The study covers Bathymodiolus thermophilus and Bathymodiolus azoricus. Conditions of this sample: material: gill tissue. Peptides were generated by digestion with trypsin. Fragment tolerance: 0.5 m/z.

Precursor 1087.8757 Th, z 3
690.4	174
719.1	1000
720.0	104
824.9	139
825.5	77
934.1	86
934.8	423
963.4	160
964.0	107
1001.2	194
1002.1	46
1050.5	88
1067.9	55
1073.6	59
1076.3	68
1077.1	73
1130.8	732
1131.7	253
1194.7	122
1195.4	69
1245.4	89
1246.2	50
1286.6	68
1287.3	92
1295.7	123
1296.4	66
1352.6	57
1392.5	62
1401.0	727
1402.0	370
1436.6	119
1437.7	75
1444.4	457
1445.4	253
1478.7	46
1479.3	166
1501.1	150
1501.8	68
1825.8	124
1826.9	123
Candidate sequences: {"NFLSPITTKPWGSAIPDFRNEAEPSAEMR": "90%"}
PTMs: none; Chemical formula: C145H221N39O45S; Mass error: +3.9 ppm; Intensity explained: 64%; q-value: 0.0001; Neutral mass: 3260.605 Da; Order taken from the database: N1-F2, P10-I15, P16-D17, F18-E23, P24-E27, M28-R29
Identified fragments: y6+ (690.4); y12++ (719.1); y14++ (824.9); y25+++ (934.1); y26+++ (963.4); y27+++ (1001.2); y20++ (1130.8); y21++ (1194.7); y22++ (1245.4); y23++ (1295.7); y24++ (1352.6); y25++ (1401.0); y12+ (1436.6); y12+ 13C (1437.7); y26++ (1444.4); b27++ (1478.7); y27++ (1501.1); b17+ (1825.8); b17+ 13C (1826.9)